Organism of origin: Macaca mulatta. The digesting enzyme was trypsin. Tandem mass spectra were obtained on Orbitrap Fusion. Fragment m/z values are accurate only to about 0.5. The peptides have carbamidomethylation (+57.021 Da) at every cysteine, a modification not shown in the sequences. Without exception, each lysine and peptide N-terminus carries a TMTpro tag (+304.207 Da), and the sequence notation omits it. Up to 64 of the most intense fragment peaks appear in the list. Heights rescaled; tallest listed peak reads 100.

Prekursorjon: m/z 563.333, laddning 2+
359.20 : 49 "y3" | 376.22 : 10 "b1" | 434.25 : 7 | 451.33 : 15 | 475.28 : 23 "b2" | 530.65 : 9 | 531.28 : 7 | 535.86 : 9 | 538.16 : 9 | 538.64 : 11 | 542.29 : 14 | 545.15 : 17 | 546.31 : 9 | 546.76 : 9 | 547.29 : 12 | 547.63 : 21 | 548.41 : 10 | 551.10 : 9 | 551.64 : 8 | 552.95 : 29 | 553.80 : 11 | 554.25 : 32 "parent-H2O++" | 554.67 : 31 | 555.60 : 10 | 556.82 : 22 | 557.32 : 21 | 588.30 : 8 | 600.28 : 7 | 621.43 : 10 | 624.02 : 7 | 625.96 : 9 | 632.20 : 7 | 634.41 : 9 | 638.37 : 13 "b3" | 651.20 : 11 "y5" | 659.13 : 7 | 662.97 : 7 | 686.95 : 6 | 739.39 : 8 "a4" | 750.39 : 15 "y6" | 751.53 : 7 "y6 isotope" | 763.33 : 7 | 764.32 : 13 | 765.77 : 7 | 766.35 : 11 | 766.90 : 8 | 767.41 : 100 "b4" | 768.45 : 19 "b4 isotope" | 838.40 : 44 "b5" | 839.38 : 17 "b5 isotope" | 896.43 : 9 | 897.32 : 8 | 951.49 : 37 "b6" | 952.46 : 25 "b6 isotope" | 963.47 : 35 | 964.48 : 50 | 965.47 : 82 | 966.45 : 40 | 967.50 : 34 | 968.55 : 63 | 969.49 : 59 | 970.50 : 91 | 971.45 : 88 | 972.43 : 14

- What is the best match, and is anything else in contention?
  AVYEALR
Confidence: 0.98
Other candidates: none

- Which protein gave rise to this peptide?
  Glucoside xylosyltransferase 1 (YAF2, A0A5F7ZCK4), residues 440 to 446; it is shared, with other genes numbering 2.

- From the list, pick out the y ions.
  y3, y5 and y6.

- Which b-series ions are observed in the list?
  b1, b2, b3, b4, b5 and b6.